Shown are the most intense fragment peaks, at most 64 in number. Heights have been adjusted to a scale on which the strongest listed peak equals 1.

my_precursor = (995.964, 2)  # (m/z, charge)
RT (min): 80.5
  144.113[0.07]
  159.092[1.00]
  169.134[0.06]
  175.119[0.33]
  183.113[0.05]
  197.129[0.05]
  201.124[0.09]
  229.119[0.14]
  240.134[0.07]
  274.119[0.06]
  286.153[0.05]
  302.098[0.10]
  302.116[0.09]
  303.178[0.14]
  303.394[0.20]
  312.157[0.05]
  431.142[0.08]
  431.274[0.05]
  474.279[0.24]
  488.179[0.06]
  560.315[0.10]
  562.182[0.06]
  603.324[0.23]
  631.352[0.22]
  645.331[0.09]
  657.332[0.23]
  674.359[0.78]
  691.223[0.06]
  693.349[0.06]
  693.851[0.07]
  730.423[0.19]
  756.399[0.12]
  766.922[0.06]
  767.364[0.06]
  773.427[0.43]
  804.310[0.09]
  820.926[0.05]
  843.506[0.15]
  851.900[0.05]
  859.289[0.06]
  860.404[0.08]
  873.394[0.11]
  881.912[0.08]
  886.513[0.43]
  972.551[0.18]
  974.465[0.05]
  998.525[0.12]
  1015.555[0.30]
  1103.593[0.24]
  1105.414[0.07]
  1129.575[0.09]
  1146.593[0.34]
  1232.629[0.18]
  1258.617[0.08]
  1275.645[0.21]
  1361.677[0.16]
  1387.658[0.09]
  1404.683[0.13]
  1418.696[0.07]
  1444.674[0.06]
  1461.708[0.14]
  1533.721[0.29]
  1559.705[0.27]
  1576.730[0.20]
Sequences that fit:
  IDWDGEEMELVAEK[+43.0058]QR (85%)
  other (15%)
Modified residues: carbamylation on K14 | Monoisotopic mass: 1989.9102 Da
Labelled peaks: imm W 159.092; y5 674.359; y6 773.427; y7 886.513; y9 1146.593; y1 175.119; y8 1015.555; y13-NH3 1559.705; y3 474.279; y5-NH3 657.332; y4 603.324; y10 1275.645; y13 1576.730; y2 303.178; b2 229.119; y12 1461.708; y11 1404.683; y8-NH3 998.525; y6-NH3 756.399; y14-NH3^2+ 873.394; internal DGE 302.098; a2 201.124; internal DW 302.116; y9-NH3 1129.575; y11-NH3 1387.658; y14^2+ 881.912; internal DGEE 431.142; y10-NH3 1258.617; b9 1105.414; y12-NH3 1444.674; internal WDGE 488.179; internal DW-CO 274.119; y2-NH3 286.153

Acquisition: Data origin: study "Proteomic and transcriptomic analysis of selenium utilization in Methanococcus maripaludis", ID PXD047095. The sample was taken from Methanococcus maripaludis. Sample details: strain: JJ (DSM 2067); genome: CP026606; material: cells; medium: McSe medium. Proteins were subjected to digestion with trypsin. Spectra were acquired by HCD fragmentation; the instrument was Q Exactive.